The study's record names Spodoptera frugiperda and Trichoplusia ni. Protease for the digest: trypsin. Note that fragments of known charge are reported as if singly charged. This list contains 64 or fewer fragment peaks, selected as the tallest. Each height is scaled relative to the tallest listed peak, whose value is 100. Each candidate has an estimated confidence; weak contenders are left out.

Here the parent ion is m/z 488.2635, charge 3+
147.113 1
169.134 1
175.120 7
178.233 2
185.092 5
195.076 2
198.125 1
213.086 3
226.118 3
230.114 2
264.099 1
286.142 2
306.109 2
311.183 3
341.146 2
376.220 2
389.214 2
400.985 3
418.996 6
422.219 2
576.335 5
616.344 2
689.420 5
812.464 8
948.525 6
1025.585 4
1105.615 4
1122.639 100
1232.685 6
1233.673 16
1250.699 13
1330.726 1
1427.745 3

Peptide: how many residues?
The peptide is 13 residues long.

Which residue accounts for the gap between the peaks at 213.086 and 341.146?
The gap comes to 128.060. The residue that fits is glutamine (Q), residue mass 128.059.

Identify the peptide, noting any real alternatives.
* DPQPGRPVNIVDR (very high)

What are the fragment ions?
175.120	y1
185.092	a2
195.076	b2-H2O
198.125	internal PQ-CO
213.086	b2
226.118	internal PQ
311.183	internal PGR
341.146	b3
389.214	y3
616.344	y5
812.464	y7
1025.585	y9
1105.615	y10-NH3
1122.639	y10
1232.685	y11-H2O
1233.673	y11-NH3
1250.699	y11
1330.726	y12-NH3

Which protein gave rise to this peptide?
Nuclear receptor-binding factor 2-like (LOC113497983, A0A7E5VZW8, Trichoplusia ni), residues 239 to 251.